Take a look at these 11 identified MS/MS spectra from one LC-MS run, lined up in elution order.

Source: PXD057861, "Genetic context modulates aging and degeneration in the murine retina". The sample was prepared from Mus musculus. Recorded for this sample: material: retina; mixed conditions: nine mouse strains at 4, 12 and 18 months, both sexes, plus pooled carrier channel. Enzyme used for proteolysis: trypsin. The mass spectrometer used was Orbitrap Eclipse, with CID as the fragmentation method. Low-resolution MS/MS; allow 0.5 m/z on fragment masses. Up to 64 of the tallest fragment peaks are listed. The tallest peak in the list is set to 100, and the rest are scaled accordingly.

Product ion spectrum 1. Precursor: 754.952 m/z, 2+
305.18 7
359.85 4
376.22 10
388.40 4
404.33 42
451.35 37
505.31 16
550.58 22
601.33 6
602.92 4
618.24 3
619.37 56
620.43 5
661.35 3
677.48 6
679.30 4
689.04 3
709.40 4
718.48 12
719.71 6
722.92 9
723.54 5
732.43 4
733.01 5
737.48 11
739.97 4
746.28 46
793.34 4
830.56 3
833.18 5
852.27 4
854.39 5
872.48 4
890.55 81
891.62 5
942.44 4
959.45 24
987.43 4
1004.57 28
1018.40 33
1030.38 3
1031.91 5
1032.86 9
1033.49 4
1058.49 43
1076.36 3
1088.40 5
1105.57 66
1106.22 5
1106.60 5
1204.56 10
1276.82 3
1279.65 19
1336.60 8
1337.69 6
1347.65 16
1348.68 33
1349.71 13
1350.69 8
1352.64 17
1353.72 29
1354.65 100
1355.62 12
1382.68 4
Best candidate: (+304.21)-VTNPNEVK(+304.21)
Reliability: very strong, 99%
Not ruled out: nothing close
PTMs: a TMTpro tag on the N-terminus and a TMTpro tag on K8
Bond coverage: 6 of 7
Source protein: Regulator of G-protein signaling 9 (Rgs9, O54828)
Species: Mus musculus
Order not fixed by the main ion series: P4-N5
Labelled peaks:
a1 376.22
b1 404.33
y1 451.35
b2 505.31
y2 550.58
b3-H2O 601.33
b3 619.37
b3 13C 620.43
y3-H2O 661.35
y3 679.30
precursor-H2O(2+) 746.28
b5 830.56
y5-H2O 872.48
y5 890.55
y5 13C 891.62
b6-NH3 942.44
b6 959.45
y6 1004.57
b7 1058.49
y7 1105.57

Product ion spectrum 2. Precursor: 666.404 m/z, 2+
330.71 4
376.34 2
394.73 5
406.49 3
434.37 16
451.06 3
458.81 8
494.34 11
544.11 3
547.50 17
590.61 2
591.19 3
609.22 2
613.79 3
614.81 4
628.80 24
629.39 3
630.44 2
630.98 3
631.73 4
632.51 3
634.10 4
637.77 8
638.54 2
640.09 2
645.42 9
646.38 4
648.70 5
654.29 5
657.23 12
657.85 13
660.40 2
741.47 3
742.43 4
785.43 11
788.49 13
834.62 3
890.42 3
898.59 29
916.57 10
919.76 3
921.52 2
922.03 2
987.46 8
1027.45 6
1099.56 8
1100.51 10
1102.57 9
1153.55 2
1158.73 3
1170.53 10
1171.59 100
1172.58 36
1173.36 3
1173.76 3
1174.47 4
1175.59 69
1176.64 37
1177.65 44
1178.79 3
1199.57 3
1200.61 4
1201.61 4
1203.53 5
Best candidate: (+304.21)-EILQQALRG
Reliability: very strong, 99%
Not ruled out: nothing close
PTMs: a TMTpro tag on the N-terminus
Bond coverage: 8 of 8
Source protein: Retinol-binding protein 3 (Rbp3, P49194)
Species: Mus musculus
Order not fixed by the main ion series: none
Labelled peaks:
b1 434.37
b2 547.50
b8(2+) 628.80
precursor-H2O(2+) 657.23
b3 660.40
y7 785.43
b4 788.49
y8 898.59
b5 916.57
b6 987.46
b7 1100.51

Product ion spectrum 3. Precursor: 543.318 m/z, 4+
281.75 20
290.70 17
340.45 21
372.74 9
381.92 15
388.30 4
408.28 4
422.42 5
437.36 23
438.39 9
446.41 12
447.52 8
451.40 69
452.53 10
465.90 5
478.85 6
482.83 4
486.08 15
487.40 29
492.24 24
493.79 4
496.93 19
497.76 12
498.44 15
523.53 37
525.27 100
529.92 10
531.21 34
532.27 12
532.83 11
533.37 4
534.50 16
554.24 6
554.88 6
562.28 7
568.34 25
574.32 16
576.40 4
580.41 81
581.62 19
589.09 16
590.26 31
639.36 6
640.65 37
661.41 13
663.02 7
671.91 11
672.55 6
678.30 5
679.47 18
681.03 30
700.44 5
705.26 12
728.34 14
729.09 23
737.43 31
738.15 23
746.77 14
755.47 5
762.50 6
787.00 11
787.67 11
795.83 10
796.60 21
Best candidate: (+304.21)-VGEATETALTTLVEK(+304.21)
Reliability: very strong, 99%
Not ruled out: nothing close
PTMs: a TMTpro tag on the N-terminus and a TMTpro tag on K15
Bond coverage: 9 of 14
Source protein: Sarcoplasmic/endoplasmic reticulum calcium ATPase 1 (Atp2a1, Q8R429)
Species: Mus musculus
Order not fixed by the main ion series: V1-A4, A8-L9, T11-L12
Labelled peaks:
y3(2+) 340.45
y1 451.40
y1 13C 452.53
b7(2+) 496.93
b8-H2O(2+) 523.53
y2 580.41
b9(2+) 589.09
b3 or y8(2+) 590.26
b10(2+) 639.36
y9(2+) 640.65
b4 661.41
y3 679.47
y10(2+) 705.26
b12-H2O(2+) 737.43
y11(2+) 755.47
b5 762.50

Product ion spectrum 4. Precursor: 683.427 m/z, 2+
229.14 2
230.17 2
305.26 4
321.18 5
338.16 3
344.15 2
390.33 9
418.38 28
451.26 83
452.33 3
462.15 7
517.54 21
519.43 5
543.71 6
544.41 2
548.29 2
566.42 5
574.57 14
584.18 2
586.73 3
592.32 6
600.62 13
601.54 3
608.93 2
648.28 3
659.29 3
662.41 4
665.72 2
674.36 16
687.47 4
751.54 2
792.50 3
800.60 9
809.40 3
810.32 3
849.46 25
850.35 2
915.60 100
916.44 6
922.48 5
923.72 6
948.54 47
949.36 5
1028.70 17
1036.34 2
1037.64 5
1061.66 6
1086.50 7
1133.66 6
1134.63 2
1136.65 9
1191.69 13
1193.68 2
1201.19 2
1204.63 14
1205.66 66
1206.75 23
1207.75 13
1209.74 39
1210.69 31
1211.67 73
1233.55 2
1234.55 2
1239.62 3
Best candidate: (+304.21)-LVGLLDLYR
Reliability: very strong, 99%
Not ruled out: nothing close
PTMs: a TMTpro tag on the N-terminus
Bond coverage: 8 of 8
Source protein: Steroid hormone receptor ERR2 (Esrrb, Q61539)
Species: Mus musculus
Order not fixed by the main ion series: none
Labelled peaks:
y2-NH3 321.18
y2 338.16
a1 390.33
b1 418.38
y3 451.26
y3 13C 452.33
b2 517.54
y4-H2O 548.29
y4 566.42
b3 574.57
y5-NH3 662.41
precursor-H2O(2+) 674.36
b4 687.47
y6 792.50
b5 800.60
y7 849.46
y7 13C 850.35
b6 915.60
b6 13C 916.44
y8 948.54
y8 13C 949.36
b7 1028.70
b8 1191.69

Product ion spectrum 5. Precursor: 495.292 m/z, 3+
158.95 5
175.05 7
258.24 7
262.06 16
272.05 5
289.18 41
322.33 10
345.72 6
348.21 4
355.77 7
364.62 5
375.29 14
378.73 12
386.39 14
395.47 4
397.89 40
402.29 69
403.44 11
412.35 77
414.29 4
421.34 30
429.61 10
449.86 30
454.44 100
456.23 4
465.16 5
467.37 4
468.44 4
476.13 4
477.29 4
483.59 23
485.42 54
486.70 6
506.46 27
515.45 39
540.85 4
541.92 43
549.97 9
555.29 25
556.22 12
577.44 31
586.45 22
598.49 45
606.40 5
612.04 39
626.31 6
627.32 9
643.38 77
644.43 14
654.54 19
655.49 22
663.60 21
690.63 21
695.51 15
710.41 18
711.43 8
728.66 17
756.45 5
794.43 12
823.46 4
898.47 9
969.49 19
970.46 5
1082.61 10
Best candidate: (+304.21)-TAAFVLAMLSR
Reliability: strong, 90%
Not ruled out: nothing close
PTMs: a TMTpro tag on the N-terminus
Bond coverage: 8 of 10
Order not fixed by the main ion series: T1-A2, A3-F4
Labelled peaks:
y2 262.06
y5(2+) 289.18
y6(2+) 345.72
y3 375.29
y7-H2O(2+) 386.39
y7(2+) 395.47
b5(2+) 397.89
b6(2+) 454.44
b2 477.29
y4 506.46
b8(2+) 555.29
y5 577.44
b9(2+) 612.04
b10(2+) 655.49
y6 690.63
b4 695.51
b5 794.43

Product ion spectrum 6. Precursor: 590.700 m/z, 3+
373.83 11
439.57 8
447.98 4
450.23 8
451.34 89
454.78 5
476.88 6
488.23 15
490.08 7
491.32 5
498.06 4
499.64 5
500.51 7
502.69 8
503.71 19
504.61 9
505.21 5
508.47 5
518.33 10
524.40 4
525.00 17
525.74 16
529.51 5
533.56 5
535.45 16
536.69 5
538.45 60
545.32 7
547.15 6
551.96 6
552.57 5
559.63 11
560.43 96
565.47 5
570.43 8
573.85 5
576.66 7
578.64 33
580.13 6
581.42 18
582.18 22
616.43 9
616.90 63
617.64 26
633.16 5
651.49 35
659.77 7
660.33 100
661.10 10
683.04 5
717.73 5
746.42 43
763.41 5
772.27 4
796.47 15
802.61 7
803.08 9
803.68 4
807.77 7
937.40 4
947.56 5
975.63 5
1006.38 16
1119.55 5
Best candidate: (+304.21)-AFC(+57.02)IPLLLSK(+304.21)
Reliability: very strong, 99%
Not ruled out: nothing close
PTMs: a TMTpro tag on the N-terminus, carbamidomethylation on C3 and a TMTpro tag on K10
Bond coverage: 6 of 9
Order not fixed by the main ion series: A1-I4
Labelled peaks:
y5(2+) 439.57
y1 451.34
y6(2+) 488.23
b6(2+) 503.71
y7-H2O(2+) 535.45
y2 538.45
b7(2+) 560.43
b8(2+) 616.90
y3 651.49
b9(2+) 660.33
b4 796.47

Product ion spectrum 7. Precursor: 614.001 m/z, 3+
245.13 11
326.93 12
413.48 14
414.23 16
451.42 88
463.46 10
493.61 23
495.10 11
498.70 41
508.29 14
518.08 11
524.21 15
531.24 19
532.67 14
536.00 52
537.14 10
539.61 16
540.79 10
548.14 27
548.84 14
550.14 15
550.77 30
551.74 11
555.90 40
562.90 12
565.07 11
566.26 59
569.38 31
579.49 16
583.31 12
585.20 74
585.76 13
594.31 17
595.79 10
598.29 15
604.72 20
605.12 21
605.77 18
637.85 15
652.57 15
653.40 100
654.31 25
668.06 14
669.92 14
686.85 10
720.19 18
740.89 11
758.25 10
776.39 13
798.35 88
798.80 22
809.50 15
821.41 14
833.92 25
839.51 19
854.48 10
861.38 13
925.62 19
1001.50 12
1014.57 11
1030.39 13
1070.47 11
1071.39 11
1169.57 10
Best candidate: (+42.01)-MAPSQLALFSVSDK(+304.21)
Reliability: very strong, 99%
Not ruled out: nothing close
PTMs: acetylation on the N-terminus and a TMTpro tag on K14
Bond coverage: 8 of 13
Source protein: Bifunctional purine biosynthesis protein ATIC (Atic, Q9CWJ9)
Species: Mus musculus
Order not fixed by the main ion series: P3-A7, S10-V11
Labelled peaks:
b2 245.13
y1 451.42
b10-H2O(2+) 536.00
y7(2+) 550.77
y2 566.26
b11(2+) 594.31
b12(2+) 637.85
y3 653.40
y3 13C 654.31
y12(2+) 798.35
y5-H2O 821.41
y13(2+) 833.92
y5 839.51
b8 854.48
b9 1001.50

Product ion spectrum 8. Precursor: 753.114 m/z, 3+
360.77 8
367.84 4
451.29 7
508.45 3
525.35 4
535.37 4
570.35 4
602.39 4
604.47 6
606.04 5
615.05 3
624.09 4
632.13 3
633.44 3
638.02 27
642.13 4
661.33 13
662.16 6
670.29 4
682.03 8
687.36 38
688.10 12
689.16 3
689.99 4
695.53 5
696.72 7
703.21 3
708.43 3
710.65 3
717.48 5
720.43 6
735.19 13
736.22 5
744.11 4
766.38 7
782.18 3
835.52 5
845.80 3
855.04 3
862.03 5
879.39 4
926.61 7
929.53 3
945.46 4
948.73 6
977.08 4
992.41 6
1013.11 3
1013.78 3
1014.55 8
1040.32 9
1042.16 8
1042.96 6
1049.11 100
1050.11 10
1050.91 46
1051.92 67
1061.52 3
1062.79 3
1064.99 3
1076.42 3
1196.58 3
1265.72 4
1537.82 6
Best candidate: (+304.21)-TEC(+57.02)ALLGFLLDLK(+304.21)R
Reliability: very strong, 99%
Not ruled out: nothing close
PTMs: a TMTpro tag on the N-terminus, carbamidomethylation on C3 and a TMTpro tag on K13
Bond coverage: 12 of 13
Source protein: Plasma membrane calcium-transporting ATPase 1 (Atp2b1, G5E829)
Species: Mus musculus
Order not fixed by the main ion series: L12-K13
Labelled peaks:
b7(2+) 525.35
b2 535.37
y8(2+) 633.44
y9(2+) 689.99
y3 720.43
b4 766.38
y11(2+) 782.18
y4 835.52
y12(2+) 862.03
b5 879.39
y13(2+) 926.61
y5 948.73
b6 992.41
b13(2+) 1042.16
y6 1061.52
b8 1196.58
y8 1265.72
b11 1537.82

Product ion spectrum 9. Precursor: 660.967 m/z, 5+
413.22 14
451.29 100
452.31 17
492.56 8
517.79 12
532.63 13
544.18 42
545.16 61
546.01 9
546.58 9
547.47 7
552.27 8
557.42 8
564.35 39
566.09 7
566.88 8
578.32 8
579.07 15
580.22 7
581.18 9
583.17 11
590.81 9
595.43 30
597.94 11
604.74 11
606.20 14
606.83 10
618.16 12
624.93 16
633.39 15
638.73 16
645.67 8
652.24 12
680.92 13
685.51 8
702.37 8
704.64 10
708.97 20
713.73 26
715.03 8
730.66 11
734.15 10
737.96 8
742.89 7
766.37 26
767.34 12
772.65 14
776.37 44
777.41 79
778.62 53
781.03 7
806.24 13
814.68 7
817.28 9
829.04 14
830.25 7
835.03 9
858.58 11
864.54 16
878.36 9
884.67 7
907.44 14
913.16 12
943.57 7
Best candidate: (+304.21)-FISNPNSIILAVTAANTDMATSEALK(+304.21)
Reliability: strong, 90%
Not ruled out: nothing close
PTMs: a TMTpro tag on the N-terminus and a TMTpro tag on K26
Bond coverage: 5 of 25
Source protein: Dynamin-1-like protein (Dnm1l, Q8K1M6)
Species: Mus musculus
Order not fixed by the main ion series: F1-S3, P5-A15, N16-A24
Labelled peaks:
y1 451.29
y2 564.35
b3 652.24
y11(2+) 742.89
b4 766.37
b4 13C 767.34
y14(2+) or b14-H2O(2+) 864.54

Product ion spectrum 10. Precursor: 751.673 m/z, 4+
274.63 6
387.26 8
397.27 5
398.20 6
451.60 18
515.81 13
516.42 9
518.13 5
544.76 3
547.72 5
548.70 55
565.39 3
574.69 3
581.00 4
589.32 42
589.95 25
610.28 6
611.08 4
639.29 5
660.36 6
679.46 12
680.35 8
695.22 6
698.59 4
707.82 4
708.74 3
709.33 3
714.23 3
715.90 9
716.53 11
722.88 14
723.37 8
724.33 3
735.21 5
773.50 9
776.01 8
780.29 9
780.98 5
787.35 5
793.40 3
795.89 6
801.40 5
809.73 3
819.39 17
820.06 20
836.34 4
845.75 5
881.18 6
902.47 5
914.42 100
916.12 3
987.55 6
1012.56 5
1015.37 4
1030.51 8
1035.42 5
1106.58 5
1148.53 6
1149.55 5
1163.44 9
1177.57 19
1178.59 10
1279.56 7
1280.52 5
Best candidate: (+304.21)-NQLLEQFPGIEPWLNQIMPK(+304.21)
Reliability: very strong, 99%
Not ruled out: nothing close
PTMs: a TMTpro tag on the N-terminus and a TMTpro tag on K20
Bond coverage: 10 of 19
Source protein: Malignant T-cell-amplified sequence 1 (Mcts1, Q9DB27)
Species: Mus musculus
Order not fixed by the main ion series: N1-L3, P8-I10, P12-Q16, P19-K20
Labelled peaks:
b6(2+) 515.81
y2 548.70
b7(2+) 589.32
b3 660.36
y3 679.46
y9(2+) 715.90
b10(2+) 722.88
b4 773.50
y10(2+) 780.29
b5 902.47
y13(2+) 914.42
y14(2+) 987.55
b6-H2O 1012.56
b6 1030.51
b16(2+) 1106.58
b17(2+) 1163.44
b7 1177.57
b7 13C 1178.59

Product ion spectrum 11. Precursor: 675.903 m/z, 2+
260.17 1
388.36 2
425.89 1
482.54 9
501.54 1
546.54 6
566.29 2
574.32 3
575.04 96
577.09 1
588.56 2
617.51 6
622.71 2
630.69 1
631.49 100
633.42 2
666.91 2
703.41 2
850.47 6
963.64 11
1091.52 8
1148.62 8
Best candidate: (+304.21)-GLLDFLQGLA
Reliability: very strong, 99%
Not ruled out: nothing close
PTMs: a TMTpro tag on the N-terminus
Bond coverage: 5 of 9
Source protein: Putative protein-lysine deacylase ABHD14B (Abhd14b, Q8VCR7)
Species: Mus musculus
Order not fixed by the main ion series: G1-D4, L9-A10
Labelled peaks:
y3 260.17
y4 388.36
b4 703.41
b5 850.47
b6 963.64
b7 1091.52
b8 1148.62